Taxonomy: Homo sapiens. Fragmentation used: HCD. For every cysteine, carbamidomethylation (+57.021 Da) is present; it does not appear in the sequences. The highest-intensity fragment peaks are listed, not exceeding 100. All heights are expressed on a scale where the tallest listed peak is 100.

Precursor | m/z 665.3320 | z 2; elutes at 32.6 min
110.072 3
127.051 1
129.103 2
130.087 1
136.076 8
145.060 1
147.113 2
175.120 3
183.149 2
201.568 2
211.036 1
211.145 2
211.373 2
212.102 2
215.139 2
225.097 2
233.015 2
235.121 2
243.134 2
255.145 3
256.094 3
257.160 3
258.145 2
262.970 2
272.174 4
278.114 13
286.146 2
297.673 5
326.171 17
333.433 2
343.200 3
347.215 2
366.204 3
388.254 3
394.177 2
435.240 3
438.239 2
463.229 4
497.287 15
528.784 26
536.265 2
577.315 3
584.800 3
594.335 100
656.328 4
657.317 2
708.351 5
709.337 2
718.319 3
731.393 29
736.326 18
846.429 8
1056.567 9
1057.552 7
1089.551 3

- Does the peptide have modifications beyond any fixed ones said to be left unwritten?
  Yes, this peptide carries deamidation on N6.

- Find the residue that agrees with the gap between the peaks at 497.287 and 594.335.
  Here the gap is 97.048, a match for proline (P) with its residue mass of 97.053.

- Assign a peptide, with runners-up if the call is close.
  GSEPLN(deam)HPPGAPR
Certainty: confident, 99%

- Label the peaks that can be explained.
  110.07 -> Imm-H, 127.05 -> b2-H2O, 145.06 -> b2, 175.12 -> y1, 183.15 -> PL-CO internal, 211.15 -> PL internal, 235.12 -> HP internal, 255.15 -> y2-NH3, 256.09 -> b3-H2O, 272.17 -> y2, 297.67 -> y6++, 326.17 -> PLN(deam) internal, 366.20 -> y7++, 497.29 -> y5, 528.78 -> y10++, 577.32 -> y6-NH3, 584.80 -> y11-NH3++, 594.34 -> y6, 656.33 -> parent-H2O++, 718.32 -> b7-H2O, 731.39 -> y7, 736.33 -> b7, 846.43 -> y8, 1056.57 -> y10

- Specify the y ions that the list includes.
  y1, y2, y5, y6, y7, y8 and y10.

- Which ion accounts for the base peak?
  m/z 594.335 is due to y6, that is, the last 6 residues (PPGAPR), charge 1+.